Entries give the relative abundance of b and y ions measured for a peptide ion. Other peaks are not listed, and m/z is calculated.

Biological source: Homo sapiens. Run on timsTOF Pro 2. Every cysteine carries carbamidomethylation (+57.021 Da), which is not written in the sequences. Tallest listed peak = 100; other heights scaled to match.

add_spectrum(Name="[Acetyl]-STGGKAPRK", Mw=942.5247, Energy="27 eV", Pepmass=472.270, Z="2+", ms2=[(400.267, 100, "y3"), (471.304, 62, "y4"), (473.235, 50, "b5"), (544.273, 19, "b6"), (599.399, 34, "y5"), (797.426, 43, "b8")])

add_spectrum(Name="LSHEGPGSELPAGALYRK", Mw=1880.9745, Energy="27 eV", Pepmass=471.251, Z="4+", ms2=[(338.182, 34, "b3"), (354.214, 26, "y6(2+)"), (438.259, 99, "y8(2+)"), (447.701, 64, "b9(2+)"), (466.277, 27, "y3"), (467.225, 36, "b4"), (494.801, 52, "y9(2+)"), (524.246, 25, "b5"), (559.322, 49, "y10(2+)"), (579.361, 37, "y4"), (616.799, 52, "b13(2+)"), (621.299, 19, "b6"), (631.349, 71, "y12(2+)"), (650.398, 28, "y5"), (652.318, 22, "b14(2+)"), (678.321, 22, "b7"), (707.420, 86, "y6"), (708.386, 70, "y14(2+)"), (765.353, 30, "b8"), (778.457, 100, "y7"), (875.510, 43, "y8"), (894.395, 42, "b9"), (988.594, 25, "y9"), (1007.479, 43, "b10")])

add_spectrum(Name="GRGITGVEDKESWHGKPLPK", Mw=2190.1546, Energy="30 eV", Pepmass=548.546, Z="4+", ms2=[(214.130, 6, "b2"), (244.166, 31, "y2"), (271.151, 10, "b3"), (271.656, 7, "b6(2+)"), (321.190, 1, "b7(2+)"), (357.250, 9, "y3"), (384.235, 12, "b4"), (385.711, 6, "b8(2+)"), (388.742, 13, "y7(2+)"), (443.225, 6, "b9(2+)"), (454.302, 16, "y4"), (481.782, 7, "y8(2+)"), (485.283, 12, "b5"), (507.272, 3, "b10(2+)"), (525.298, 14, "y9(2+)"), (542.305, 100, "b6"), (571.794, 18, "b11(2+)"), (582.397, 5, "y5"), (589.819, 20, "y10(2+)"), (615.310, 9, "b12(2+)"), (639.419, 37, "y6"), (641.373, 50, "b7"), (653.867, 20, "y11(2+)"), (708.349, 6, "b13(2+)"), (711.380, 30, "y12(2+)"), (770.416, 23, "b8"), (775.902, 50, "y13(2+)"), (776.478, 11, "y7"), (776.879, 14, "b14(2+)"), (805.390, 1, "b15(2+)"), (825.436, 2, "y14(2+)"), (853.947, 13, "y15(2+)"), (869.437, 6, "b16(2+)"), (885.442, 17, "b9"), (904.471, 1, "y16(2+)"), (917.963, 9, "b17(2+)"), (961.013, 9, "y17(2+)"), (962.557, 6, "y8"), (974.505, 4, "b18(2+)"), (1013.537, 6, "b10"), (1049.589, 4, "y9"), (1142.580, 3, "b11"), (1178.632, 3, "y10"), (1229.612, 3, "b12"), (1552.750, 4, "b14")])

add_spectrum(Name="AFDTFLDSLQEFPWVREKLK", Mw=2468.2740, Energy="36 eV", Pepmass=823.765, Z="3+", ms2=[(219.113, 28, "b2"), (334.140, 24, "b3"), (388.292, 74, "y3"), (435.187, 91, "b4"), (517.334, 35, "y4"), (528.322, 40, "y8(2+)"), (582.256, 54, "b5"), (601.856, 54, "y9(2+)"), (666.377, 52, "y10(2+)"), (673.436, 58, "y5"), (695.340, 39, "b6"), (730.406, 40, "y11(2+)"), (786.948, 58, "y12(2+)"), (830.464, 39, "y13(2+)"), (887.978, 100, "y14(2+)"), (944.520, 79, "y15(2+)"), (958.583, 27, "y7"), (1010.483, 27, "b9"), (1018.054, 46, "y16(2+)"), (1055.636, 16, "y8"), (1068.578, 57, "y17(2+)"), (1126.092, 48, "y18(2+)"), (1199.626, 46, "y19(2+)"), (1331.747, 17, "y10")])

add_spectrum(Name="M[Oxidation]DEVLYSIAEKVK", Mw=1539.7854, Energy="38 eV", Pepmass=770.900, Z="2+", ms2=[(246.181, 97, "y2"), (374.276, 68, "y3"), (491.181, 68, "b4"), (503.319, 73, "y4"), (574.356, 100, "y5"), (687.440, 57, "y6"), (774.472, 77, "y7"), (854.360, 49, "b7"), (937.535, 83, "y8"), (1038.481, 14, "b9"), (1394.687, 23, "b12")])

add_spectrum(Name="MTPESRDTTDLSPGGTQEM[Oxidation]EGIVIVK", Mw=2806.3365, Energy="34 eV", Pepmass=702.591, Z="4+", ms2=[(567.740, 100, "b10(2+)"), (581.313, 44, "y10(2+)"), (702.324, 57, "b6"), (716.325, 33, "b13(2+)"), (757.482, 92, "y7"), (837.443, 48, "y16(2+)"), (894.956, 79, "y17(2+)"), (918.399, 34, "b8"), (945.480, 48, "y18(2+)"), (1019.446, 26, "b9"), (1134.473, 27, "b10")])

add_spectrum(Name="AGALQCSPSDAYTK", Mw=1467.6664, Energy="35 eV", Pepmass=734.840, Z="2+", ms2=[(248.160, 30, "y2"), (313.187, 52, "b4"), (411.224, 36, "y3"), (441.246, 43, "b5"), (482.261, 24, "y4"), (597.288, 16, "y5"), (601.276, 52, "b6"), (684.320, 10, "y6"), (688.308, 22, "b7"), (781.373, 86, "y7"), (785.361, 18, "b8"), (868.405, 77, "y8"), (872.393, 4, "b9"), (987.420, 2, "b10"), (1028.435, 100, "y9"), (1058.457, 10, "b11"), (1156.494, 62, "y10"), (1221.521, 14, "b12"), (1269.578, 7, "y11"), (1322.568, 9, "b13"), (1340.615, 9, "y12")])